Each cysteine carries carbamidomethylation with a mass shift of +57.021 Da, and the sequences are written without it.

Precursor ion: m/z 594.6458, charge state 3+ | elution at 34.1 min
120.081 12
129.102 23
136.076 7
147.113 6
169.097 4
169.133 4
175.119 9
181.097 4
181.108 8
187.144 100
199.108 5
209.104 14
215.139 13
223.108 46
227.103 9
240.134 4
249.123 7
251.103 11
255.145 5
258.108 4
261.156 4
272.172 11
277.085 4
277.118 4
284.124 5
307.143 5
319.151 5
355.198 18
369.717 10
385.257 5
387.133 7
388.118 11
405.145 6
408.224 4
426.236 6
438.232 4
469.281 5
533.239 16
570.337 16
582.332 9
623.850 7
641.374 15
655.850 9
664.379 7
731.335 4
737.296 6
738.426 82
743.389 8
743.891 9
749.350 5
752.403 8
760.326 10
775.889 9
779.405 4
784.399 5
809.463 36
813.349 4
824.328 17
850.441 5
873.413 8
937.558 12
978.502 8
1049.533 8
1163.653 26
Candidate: TIQEM(+15.99)PEKAPAGQLPR, probability 0.99
Modifications: oxidation on M5 | Formula: C76H128N22O25S | Precursor mass error: +0.8 ppm | Share of listed intensity explained: 60% | Observed mass: 1780.916 Da
Peak identities:
169.097,internal-AP
175.119,y1
187.144,a2
199.108,internal-PE-CO
215.139,b2
227.103,internal-PE
240.134,internal-APA
255.145,y2-NH3
258.108,internal-QE
272.172,y2
277.085,internal-EM(+15.99)
355.198,internal-PEK
369.717,y7++
385.257,y3
387.133,internal-QEM(+15.99)-H2O
405.145,internal-QEM(+15.99)
426.236,internal-PEKA
469.281,y9++
570.337,y5
582.332,y11++
623.850,y12-CH4SO++
641.374,y6
655.850,y12++
738.426,y7
752.403,y14-CH4SO++
775.889,y14-NH3++
784.399,y14++
809.463,y8
937.558,y9
1163.653,y11

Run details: Sample origin: Homo sapiens. Sample details: clinical group: histologically normal; time: fetal; material: liver; extract: basic reversed-phase peptide fractionation; method: basic reversed-phase fractionation, LTQ Orbitrap Elite; fraction: 20. Acquired with HCD fragmentation.